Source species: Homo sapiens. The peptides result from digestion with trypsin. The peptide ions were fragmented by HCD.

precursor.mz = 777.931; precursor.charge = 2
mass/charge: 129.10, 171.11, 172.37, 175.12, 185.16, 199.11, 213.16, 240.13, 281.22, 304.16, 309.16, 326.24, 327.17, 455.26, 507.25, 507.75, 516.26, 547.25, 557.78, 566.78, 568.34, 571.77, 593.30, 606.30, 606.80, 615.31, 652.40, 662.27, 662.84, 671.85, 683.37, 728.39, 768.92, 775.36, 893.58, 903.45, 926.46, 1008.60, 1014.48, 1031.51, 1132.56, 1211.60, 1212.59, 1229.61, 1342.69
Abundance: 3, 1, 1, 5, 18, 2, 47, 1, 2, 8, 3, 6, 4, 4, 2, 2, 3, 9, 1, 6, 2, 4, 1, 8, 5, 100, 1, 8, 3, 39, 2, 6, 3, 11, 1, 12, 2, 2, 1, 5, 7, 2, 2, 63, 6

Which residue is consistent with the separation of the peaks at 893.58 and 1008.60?
The peaks are 115.02 apart, matching aspartate (D) with residue mass 115.03.

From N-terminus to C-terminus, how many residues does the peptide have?
It contains 13 residues.

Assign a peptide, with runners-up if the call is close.
VLLPTQKIDNEER (prob. 99%)

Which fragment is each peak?
615.31 y10++, 1229.61 y10, 213.16 b2, 671.85 y11++, 185.16 a2, 903.45 y7, 775.36 y6, 547.25 y4, 304.16 y2, 606.30 y10-H2O++, 662.27 y5, 1132.56 y9, 1342.69 y11, 728.39 y12++, 326.24 b3, 566.78 y9++, 606.80 y10-NH3++, 175.12 y1, 1031.51 y8, 455.26 internal PTQK, 327.17 internal PTQ, 768.92 prec-H2O++, 662.84 y11-H2O++, 309.16 internal PTQ-H2O, 516.26 y8++, 1212.59 y10-NH3, 568.34 internal PTQKI, 683.37 internal PTQKID, 1008.60 b9, 507.25 y8-H2O++, 199.11 internal PT, 507.75 y8-NH3++, 1211.60 y10-H2O, 171.11 internal PT-CO, 557.78 y9-H2O++, 1014.48 y8-NH3, 893.58 b8, 652.40 b6

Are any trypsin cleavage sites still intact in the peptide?
The chain stayed uncut after K7, which makes 1.